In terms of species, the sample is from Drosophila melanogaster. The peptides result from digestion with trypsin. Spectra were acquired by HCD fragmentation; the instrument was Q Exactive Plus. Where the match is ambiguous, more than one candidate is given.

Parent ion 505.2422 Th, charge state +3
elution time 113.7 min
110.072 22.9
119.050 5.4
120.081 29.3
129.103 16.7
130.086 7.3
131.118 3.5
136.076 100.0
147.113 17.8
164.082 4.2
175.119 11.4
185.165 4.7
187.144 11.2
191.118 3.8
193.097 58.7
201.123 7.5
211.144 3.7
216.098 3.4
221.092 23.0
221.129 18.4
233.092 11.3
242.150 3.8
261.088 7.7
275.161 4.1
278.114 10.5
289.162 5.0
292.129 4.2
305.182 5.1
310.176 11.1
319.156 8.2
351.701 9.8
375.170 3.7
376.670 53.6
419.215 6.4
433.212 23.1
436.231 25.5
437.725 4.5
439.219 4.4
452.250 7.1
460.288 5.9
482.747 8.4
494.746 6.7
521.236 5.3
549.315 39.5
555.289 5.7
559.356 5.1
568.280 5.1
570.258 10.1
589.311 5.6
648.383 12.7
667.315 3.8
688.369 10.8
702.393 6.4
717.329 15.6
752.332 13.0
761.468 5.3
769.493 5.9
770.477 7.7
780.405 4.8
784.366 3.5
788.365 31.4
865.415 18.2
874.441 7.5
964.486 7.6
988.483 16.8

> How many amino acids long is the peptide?
13 residues long.

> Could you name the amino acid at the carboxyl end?
K, lysine.

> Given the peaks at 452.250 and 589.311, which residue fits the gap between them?
Gap 137.061: histidine (H), residue mass 137.059.

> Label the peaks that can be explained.
147.113 y1 +K, 305.182 y3 +GT, 452.250 y4 +F, 589.311 y5 +H, 702.393 y6 +L, 351.701 y6++, 874.441 y8 +GD, 437.725 y8++, 988.483 y9 +N, 494.746 y9++, 568.280 y10++ +F, 278.114 b2 +YN, 129.103 y1-H2O, 130.086 y1-NH3, 667.315 y12-NH3++, 261.088 b2-NH3, 110.072 imm(H), 120.081 imm(F), 136.076 imm(Y)

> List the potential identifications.
YNTFNGDLHFGTK - very strong

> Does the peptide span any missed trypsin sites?
Missed cleavages: none.

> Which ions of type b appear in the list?
b2.

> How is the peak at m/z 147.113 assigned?
m/z 147.113 corresponds to y1, i.e. the last residue (K), charge 1+.